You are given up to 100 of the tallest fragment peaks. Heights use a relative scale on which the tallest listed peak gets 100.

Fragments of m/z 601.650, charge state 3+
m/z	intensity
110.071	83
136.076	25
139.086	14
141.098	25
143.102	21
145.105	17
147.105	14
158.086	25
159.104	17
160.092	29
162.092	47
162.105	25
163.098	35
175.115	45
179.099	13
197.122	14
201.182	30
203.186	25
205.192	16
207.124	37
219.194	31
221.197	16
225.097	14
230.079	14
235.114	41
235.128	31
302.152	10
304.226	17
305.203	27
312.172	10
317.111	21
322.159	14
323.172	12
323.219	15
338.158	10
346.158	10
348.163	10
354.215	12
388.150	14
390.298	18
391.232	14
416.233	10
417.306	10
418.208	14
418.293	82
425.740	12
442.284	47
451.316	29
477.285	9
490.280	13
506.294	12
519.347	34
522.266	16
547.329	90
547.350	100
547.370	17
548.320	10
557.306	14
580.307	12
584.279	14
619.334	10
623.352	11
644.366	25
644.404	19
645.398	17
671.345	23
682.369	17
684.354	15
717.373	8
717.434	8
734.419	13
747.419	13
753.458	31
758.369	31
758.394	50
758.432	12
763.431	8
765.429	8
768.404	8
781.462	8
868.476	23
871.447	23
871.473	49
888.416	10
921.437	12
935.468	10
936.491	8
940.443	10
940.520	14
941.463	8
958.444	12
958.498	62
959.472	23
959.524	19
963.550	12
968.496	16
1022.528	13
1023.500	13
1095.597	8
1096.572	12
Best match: [iTRAQ8plex]-LEPHSLSNDALM[Oxidation]R
Certainty: fairly confident
Mods: an iTRAQ 8-plex tag on the N-terminus and oxidation on M12; Calculated mass: 1801.9299 Da; Backbone bonds with an ion: 6 of 12; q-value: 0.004; Source protein: Direct IAP-binding protein with low pI (DIABLO, A0ABI8AHJ3); Protein positions: 61-73
Ions assigned:
y2: 322.159
y8: 935.468
b1: 418.293
b2: 547.329
b3: 644.404
b4: 781.462
b4 2+: 391.232
b5: 868.476
y3-NH3: 418.208
y5-CH4SO: 557.306
y5-H2O 2+: 302.152
y8-CH4SO: 871.473
y9-CH4SO: 958.498
b4-H2O: 763.431
b5-H2O 2+: 425.740
b6-H2O: 963.550
a1: 390.298
a2: 519.347
a4: 753.458
internal-SND: 317.111
internal-SNDA: 388.150
imm H: 110.071

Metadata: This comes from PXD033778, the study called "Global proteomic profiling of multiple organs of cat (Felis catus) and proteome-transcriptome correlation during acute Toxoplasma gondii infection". The origin of the sample is Felis catus. Sample details: time: 7 days post-infection. Proteins were digested with trypsin. Recorded on TripleTOF 5600.